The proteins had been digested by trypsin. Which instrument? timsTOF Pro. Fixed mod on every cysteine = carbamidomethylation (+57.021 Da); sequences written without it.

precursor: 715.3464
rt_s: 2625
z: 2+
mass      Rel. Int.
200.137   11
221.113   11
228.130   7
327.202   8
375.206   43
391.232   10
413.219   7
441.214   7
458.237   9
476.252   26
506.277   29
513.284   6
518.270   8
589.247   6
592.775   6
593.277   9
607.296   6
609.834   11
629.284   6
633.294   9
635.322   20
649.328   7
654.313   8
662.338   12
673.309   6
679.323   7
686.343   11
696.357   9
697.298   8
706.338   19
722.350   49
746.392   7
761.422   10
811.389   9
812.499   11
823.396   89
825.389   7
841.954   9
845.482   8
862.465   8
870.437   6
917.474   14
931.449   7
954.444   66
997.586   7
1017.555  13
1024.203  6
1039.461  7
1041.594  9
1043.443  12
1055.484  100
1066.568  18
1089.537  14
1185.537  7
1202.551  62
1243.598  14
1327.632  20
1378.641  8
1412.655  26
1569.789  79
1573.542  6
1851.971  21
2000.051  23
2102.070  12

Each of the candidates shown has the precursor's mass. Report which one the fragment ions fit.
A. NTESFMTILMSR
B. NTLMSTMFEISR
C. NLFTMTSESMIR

Answer: C (NLFTMTSESMIR). Matched b and y ions: 1 for A, 0 for B and 11 for C.

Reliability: 99%
Matched peaks:
- y9, 1055.484
- y7, 823.396
- y8, 954.444
- y10, 1202.551
- y6, 722.350
- b3, 375.206
- y4, 506.277
- b4, 476.252
- y5, 635.322
- precursor-18(2+), 706.338
- a2, 200.137
- y10-17(2+), 593.277
- b4-18, 458.237
- y11-18(2+), 649.328
- b2, 228.130
- y10-17, 1185.537
- b5, 607.296
- y10-18(2+), 592.775